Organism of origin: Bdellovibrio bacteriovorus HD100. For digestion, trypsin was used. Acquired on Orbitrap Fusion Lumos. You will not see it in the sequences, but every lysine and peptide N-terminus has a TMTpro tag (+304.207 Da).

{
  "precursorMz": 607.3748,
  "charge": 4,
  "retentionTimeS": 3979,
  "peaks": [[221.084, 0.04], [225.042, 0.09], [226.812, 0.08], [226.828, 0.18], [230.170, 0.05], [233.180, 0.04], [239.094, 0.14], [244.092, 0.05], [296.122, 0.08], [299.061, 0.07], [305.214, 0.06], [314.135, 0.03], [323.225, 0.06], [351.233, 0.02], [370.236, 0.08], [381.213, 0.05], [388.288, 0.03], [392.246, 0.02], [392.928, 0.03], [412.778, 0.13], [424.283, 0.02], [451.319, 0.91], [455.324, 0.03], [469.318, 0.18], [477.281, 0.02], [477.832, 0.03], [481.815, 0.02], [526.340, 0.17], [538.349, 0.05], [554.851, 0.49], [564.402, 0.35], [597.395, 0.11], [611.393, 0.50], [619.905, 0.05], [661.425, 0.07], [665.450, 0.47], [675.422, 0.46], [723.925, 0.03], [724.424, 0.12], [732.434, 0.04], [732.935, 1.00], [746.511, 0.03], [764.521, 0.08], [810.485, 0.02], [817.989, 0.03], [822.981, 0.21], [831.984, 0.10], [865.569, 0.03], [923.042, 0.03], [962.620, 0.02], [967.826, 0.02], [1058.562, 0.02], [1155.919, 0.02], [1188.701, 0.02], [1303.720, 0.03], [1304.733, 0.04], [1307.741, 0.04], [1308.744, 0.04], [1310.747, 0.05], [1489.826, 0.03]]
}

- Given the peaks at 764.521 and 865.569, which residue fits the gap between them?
  Gap: 101.048 | Match: threonine (T) | Residue mass: 101.048

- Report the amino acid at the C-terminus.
  Lysine, K.

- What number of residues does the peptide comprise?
  14 residues long.

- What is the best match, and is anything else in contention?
  SKINGLQDPTVTLK (very strong)

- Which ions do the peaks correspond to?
  732.935,b8^2
451.319,y1
611.393,b6^2
554.851,b5^2
665.450,y3
675.422,b7^2
564.402,y2
822.981,b10-H2O^2
469.318,b3^2
526.340,b4^2
412.778,b2^2
724.424,b8-NH3^2
831.984,b10^2
764.521,y4
296.122,int(DPT-H2O)
305.214,intact tag
244.092,int(QD)
865.569,y5
923.042,b12-H2O^2
723.925,b8-H2O^2
314.135,int(DPT)
746.511,y4-H2O
392.246,b1
481.815,y6^2
962.620,y6
424.283,y5-H2O^2

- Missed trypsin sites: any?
  1 (after K2).